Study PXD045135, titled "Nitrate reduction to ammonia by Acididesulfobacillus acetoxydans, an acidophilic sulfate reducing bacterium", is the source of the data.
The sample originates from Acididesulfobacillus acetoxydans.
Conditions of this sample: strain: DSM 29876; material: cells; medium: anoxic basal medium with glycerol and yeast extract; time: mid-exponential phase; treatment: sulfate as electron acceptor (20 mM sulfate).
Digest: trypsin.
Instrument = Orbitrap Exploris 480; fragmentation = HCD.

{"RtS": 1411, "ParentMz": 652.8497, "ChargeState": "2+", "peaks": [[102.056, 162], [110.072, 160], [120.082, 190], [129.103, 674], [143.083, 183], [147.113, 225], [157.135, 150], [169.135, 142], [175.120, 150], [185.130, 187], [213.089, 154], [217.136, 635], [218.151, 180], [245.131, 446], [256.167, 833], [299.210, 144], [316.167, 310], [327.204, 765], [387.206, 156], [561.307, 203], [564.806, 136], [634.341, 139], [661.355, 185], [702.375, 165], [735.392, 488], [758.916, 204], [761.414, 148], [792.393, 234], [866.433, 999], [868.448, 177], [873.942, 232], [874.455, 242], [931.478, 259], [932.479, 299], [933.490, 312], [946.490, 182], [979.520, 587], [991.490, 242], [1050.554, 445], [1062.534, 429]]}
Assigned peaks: 129.103 is y1-H2O | 217.136 is a2 | 245.131 is b2 | 147.113 is y1 | 561.307 is y5 | 218.151 is y2 | 102.056 is immonium E | 761.414 is y7
Possible identities:
1. IMEAVSIPVM(ox)AK [90%]
Theoretical neutral mass: 1303.6880 Da
Intensity explained: 22%
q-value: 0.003
Source protein: Pyridoxal 5'-phosphate synthase subunit PdxS (pdxS, A0A8S0XAI0)
Position in protein: 70-81
Measured neutral mass: 1303.685 Da
Residues whose order the peaks leave open: I1-M2, E3-V5, S6-I7, P8-M10
Further peaks fit a co-eluting peptide: AALAIMTTDTVAK (2+, m/z 653.36): 143.083 is b2 | 256.167 is b3 | 327.204 is b4 | 634.341 is y6 | 735.392 is y7 | 866.433 is y8 | 979.520 is y9 | 1050.554 is y10